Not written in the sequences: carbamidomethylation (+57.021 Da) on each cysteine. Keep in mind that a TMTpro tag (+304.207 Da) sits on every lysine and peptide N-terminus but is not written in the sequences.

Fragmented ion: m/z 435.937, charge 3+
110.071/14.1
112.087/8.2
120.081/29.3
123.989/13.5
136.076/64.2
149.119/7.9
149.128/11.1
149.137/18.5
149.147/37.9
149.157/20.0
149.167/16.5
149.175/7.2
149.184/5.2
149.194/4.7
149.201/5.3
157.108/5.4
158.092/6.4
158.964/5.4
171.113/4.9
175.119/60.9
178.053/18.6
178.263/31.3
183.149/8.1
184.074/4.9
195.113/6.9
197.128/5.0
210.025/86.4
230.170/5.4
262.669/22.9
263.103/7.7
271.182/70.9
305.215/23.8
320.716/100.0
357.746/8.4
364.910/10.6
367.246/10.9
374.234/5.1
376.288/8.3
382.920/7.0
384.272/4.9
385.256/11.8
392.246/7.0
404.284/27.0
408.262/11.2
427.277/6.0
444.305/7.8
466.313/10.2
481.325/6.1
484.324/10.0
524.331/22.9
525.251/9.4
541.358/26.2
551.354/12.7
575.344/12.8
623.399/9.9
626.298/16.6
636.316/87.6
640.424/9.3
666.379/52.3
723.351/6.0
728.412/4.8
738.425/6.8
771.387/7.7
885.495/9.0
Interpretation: VFDVPIRR, 0.99
PTMs: only the fixed ones; Elemental formula: C54[13C]7H101N15[15N]2O14; Monoisotopic mass: 1304.7889 Da; Intensity explained: 47%; Cleavages seen: 6 of 7; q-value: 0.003; Neutral mass: 1304.789 Da
Peaks accounted for: 320.716 = y5^2, 271.182 = y4^2, 175.119 = y1, 666.379 = b3, 120.081 = Imm-F, 404.284 = b1, 541.358 = y4, 305.215 = tag ion, 262.669 = y4-NH3^2, 524.331 = y4-NH3, 551.354 = b2, 367.246 = int PIR, 466.313 = int VPIR, 623.399 = y5-NH3, 640.424 = y5, 885.495 = y7-NH3, 376.288 = a1, 112.087 = Imm-R-NH3, 444.305 = y3, 263.103 = int FD, 738.425 = y6-NH3, 158.092 = y1-NH3, 427.277 = y3-NH3, 157.108 = y1-H2O, 197.128 = int VP

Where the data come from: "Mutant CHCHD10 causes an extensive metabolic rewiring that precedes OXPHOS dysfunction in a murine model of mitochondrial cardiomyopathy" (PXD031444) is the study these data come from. Sample source (organism): Mus musculus. The digesting enzyme was trypsin. Spectra from Orbitrap Fusion Lumos, fragmentation method HCD.